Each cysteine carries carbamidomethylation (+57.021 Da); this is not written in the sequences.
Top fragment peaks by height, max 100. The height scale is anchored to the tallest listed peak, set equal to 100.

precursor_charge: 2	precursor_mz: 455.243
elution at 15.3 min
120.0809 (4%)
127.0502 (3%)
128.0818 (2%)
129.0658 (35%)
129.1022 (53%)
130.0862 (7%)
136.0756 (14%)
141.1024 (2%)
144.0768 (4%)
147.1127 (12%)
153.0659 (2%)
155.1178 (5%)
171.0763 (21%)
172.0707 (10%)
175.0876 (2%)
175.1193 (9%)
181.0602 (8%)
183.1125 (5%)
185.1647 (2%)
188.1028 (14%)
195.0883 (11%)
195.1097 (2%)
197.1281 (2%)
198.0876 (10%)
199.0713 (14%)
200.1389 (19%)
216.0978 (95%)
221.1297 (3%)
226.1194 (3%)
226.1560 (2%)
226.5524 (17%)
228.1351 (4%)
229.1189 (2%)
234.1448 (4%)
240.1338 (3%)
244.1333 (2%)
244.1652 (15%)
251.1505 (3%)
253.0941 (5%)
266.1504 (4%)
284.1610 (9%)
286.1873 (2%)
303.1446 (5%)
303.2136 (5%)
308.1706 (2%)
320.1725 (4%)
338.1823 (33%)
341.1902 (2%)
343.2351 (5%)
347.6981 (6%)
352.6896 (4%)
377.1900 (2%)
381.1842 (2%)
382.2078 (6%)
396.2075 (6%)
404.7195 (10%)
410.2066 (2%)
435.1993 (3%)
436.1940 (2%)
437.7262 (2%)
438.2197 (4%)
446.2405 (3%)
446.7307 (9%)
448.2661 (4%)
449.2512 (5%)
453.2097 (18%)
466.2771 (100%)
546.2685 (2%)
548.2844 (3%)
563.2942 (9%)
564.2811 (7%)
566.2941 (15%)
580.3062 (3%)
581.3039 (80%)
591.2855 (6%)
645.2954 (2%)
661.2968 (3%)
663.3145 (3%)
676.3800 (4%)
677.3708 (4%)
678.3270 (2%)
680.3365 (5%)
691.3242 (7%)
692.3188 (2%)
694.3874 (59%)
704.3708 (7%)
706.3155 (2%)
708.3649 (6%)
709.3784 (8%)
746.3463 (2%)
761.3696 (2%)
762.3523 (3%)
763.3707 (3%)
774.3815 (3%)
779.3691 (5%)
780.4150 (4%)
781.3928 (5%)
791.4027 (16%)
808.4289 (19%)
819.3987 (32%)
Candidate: TNIDYRK
Match probability: 99%
Mods: none
Elemental formula: C39H64N12O13
Calculated mass: 908.4716 Da
Matched intensity: 59%
Bond coverage: 6 of 6
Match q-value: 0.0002
Protein: Large ribosomal subunit protein uL1 (rplA, H9UCM6)
Position in protein: 48-54
Precursor neutral mass: 908.471 Da
Ions assigned:
466.28	y_3+
216.10	b_2+
581.30	y_4+
694.39	y_5+
129.10	y_1-H2O+
808.43	y_6+
200.14	NI-CO internal
791.40	y_6-NH3+
136.08	Imm-Y
199.07	b_2-NH3+
188.10	a_2+
147.11	y_1+
198.09	b_2-H2O+
404.72	y_6++
446.73	prec-NH3++
563.29	y_4-H2O+
564.28	y_4-NH3+
130.09	y_1-NH3+
347.70	y_5++
396.21	y_6-NH3++
449.25	y_3-NH3+
303.21	y_2+
320.17	YR internal
228.14	NI internal
448.27	y_3-H2O+
676.38	y_5-H2O+
446.24	prec-H2O++
435.20	DYR internal
763.37	b_6+
548.28	IDYR internal
746.35	b_6-NH3+
286.19	y_2-NH3+
229.12	ID internal

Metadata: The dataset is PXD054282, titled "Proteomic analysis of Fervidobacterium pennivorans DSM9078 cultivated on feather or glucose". The origin of the sample is Fervidobacterium pennivorans DSM 9078. Conditions of this sample: strain: DSM 9078; genome: CP003260. The digestion used trypsin. The instrument was Orbitrap Exploris 480.